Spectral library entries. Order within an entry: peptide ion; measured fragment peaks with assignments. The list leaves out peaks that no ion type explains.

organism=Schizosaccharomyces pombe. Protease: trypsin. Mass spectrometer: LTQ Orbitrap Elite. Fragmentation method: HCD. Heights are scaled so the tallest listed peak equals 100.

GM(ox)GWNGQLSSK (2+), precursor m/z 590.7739
{129.102, 6} y1-H2O
{141.066, 13} b2-CH4SO
{147.113, 9} y1
{205.064, 33} b2
{234.145, 26} y2
{262.085, 16} b3
{321.176, 50} y3
{420.168, 24} a4
{434.260, 25} y4
{448.163, 12} b4
{545.183, 8} b5-NH3
{558.775, 25} prec-CH4SO(2+)
{562.261, 10} y10(2+)
{582.257, 14} prec-NH3(2+)
{619.339, 57} y6
{716.352, 8} y7-NH3
{730.266, 6} b7-NH3
{733.383, 100} y7
{843.349, 5} b8-NH3
{860.367, 5} b8
{919.461, 12} y8
{959.463, 5} y9-NH3
{976.483, 91} y9
Confidence: secure, 99%

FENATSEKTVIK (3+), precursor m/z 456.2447
{120.081, 100} immonium F
{129.102, 13} y1-H2O
{130.086, 8} y1-NH3
{147.113, 20} y1
{158.092, 10} int. NA-CO
{186.088, 8} int. NA
{226.080, 1} int. EN-H2O
{244.093, 3} int. EN
{249.123, 48} a2
{260.197, 6} y2
{277.118, 24} b2
{297.118, 3} int. ENA-H2O
{315.130, 1} int. ENA
{391.159, 3} b3
{402.746, 2} y7(2+)
{442.298, 1} y4-H2O
{450.243, 3} prec-H2O(3+)
{450.572, 6} prec-NH3(3+)
{453.268, 12} y8(2+)
{460.310, 5} y4
{479.778, 2} y9-H2O(2+)
{488.788, 15} y9(2+)
{495.730, 2} b9-H2O(2+)
{536.800, 7} y10-H2O(2+)
{537.297, 12} y10-NH3(2+)
{545.809, 67} y10(2+)
{588.406, 5} y5
{601.325, 22} y11-H2O(2+)
{610.330, 49} y11(2+)
{717.449, 3} y6
{804.483, 13} y7
{905.530, 16} y8
{1089.515, 2} b10-H2O
{1107.529, 2} b10
Confidence: secure, 99%

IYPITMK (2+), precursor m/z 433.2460
{129.102, 1} y1-H2O
{136.075, 28} immonium Y
{147.113, 2} y1
{183.149, 2} int. PI-CO
{211.144, 2} int. PI
{249.160, 61} a2
{277.154, 13} b2
{278.152, 3} y2
{294.180, 2} int. PIT-H2O
{295.172, 24} y5(2+)
{312.191, 7} int. PIT
{376.703, 3} y6(2+)
{379.201, 12} y3
{443.232, 3} int. PITM
{492.285, 4} y4
{571.327, 3} y5-H2O
{589.337, 100} y5
{752.400, 12} y6
Confidence: secure, 99%